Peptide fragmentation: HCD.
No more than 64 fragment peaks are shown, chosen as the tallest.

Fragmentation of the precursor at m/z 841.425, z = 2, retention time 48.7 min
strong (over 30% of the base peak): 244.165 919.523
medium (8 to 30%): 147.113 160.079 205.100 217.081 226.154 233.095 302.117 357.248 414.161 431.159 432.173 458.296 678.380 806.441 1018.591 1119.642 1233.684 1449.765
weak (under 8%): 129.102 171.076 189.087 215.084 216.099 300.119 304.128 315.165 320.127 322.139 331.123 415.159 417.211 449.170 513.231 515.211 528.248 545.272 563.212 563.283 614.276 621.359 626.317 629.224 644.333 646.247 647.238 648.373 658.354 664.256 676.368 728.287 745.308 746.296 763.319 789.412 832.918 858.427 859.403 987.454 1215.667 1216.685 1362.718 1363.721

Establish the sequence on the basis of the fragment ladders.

A neutral mass of 1680.835 Da follows from the precursor at m/z 841.425 with charge 2+.

Stepping through the y ions from the C-terminus, beginning from water plus a proton (19.018):
y1 147.113: +128.095 = K
y2 244.165: +97.052 = P
y3 357.248: +113.083 = L/I
y4 458.296: +101.048 = T
y5 621.359: +163.063 = Y
y6 678.380: +57.021 = G
y7 806.441: +128.061 = Q
y8 919.523: +113.082 = L/I
y9 1018.591: +99.068 = V
y10 1119.642: +101.051 = T
y11 1233.684: +114.042 = N
y12 1362.718: +129.034 = E
y13 1449.765: +87.047 = S
Difference between MH+ and the last y ion: 232.08 = perhaps M + T (order unknown)

Starting from a proton (1.007), the b series reads from the N-terminus:
b2 233.095: +232.088 = perhaps M + T (order unknown)
b3 320.127: +87.032 = S
b4 449.170: +129.043 = E
b5 563.212: +114.042 = N
b6 664.256: +101.044 = T

From these steps alone: (232.088 Da)SENTVLQGYTLPK. Read L as L or I.

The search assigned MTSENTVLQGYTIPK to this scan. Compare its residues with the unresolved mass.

MT weighs 232.088, for the gap of 232.088.
Calculated mass 1680.839 Da; observed 1680.835 Da.

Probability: 0.99
Assigned peaks: 147.113: y1 | 244.165: y2 | 357.248: y3 | 458.296: y4 | 621.359: y5 | 678.380: y6 | 806.441: y7 | 919.523: y8 | 1018.591: y9 | 1119.642: y10 | 1233.684: y11 | 1362.718: y12 | 1449.765: y13 | 233.095: b2 | 320.127: b3 | 449.170: b4 | 563.212: b5 | 664.256: b6 | 129.102: y1-H2O | 226.154: y2-H2O | 789.412: y7-NH3 | 1215.667: y11-H2O | 215.084: b2-H2O | 302.117: b3-H2O | 431.159: b4-H2O | 646.247: b6-H2O | 647.238: b6-NH3 | 746.296: b7-NH3 | 205.100: a2 | 832.918: p-NH3^2 | 171.076: internal TS-H2O | 189.087: internal TS | 216.099: internal NT | 217.081: internal SE | 304.128: internal GYT-H2O | 315.165: internal NTV | 322.139: internal GYT | 331.123: internal SEN | 432.173: internal TSEN | 1363.721: y12 13C